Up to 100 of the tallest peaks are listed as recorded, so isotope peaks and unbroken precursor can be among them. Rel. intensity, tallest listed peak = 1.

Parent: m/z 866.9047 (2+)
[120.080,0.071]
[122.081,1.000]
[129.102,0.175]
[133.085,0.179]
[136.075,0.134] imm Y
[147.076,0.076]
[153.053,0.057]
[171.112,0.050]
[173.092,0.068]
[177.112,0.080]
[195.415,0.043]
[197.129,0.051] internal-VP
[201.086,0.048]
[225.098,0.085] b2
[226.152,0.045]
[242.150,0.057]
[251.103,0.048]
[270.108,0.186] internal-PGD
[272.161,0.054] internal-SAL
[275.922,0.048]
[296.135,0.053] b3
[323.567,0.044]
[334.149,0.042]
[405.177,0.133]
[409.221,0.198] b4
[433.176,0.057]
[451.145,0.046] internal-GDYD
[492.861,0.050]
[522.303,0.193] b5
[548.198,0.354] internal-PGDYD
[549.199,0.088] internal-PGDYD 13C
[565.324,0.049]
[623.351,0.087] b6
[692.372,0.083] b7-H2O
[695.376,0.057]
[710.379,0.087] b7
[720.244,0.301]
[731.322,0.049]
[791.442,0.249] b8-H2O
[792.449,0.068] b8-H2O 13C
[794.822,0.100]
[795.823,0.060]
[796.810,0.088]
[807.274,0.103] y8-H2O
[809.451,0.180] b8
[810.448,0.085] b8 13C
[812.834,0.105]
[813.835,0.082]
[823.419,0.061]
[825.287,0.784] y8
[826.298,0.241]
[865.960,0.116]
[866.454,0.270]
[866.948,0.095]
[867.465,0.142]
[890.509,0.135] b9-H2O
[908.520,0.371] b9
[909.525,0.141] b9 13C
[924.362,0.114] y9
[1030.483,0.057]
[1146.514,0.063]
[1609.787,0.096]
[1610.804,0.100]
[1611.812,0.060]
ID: HSALITSVVPGDYDGDS
Posterior probability: 0.99
Chemical formula: C74H113N19O29
Calculated mass: 1731.7952 Da
Share of listed intensity explained: 46%
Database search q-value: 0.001
From protein: T-cell immunomodulatory protein (ITFG1, Q8TB96)

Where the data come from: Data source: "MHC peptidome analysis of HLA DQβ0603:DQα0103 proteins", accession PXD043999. The sample is from Homo sapiens. Experimental condition: material: EBV-transformed B cell line, HLA-DQ peptidome. Take into account that no protease digestion was applied to these peptides. Acquisition details: instrument Q Exactive, fragmentation HCD.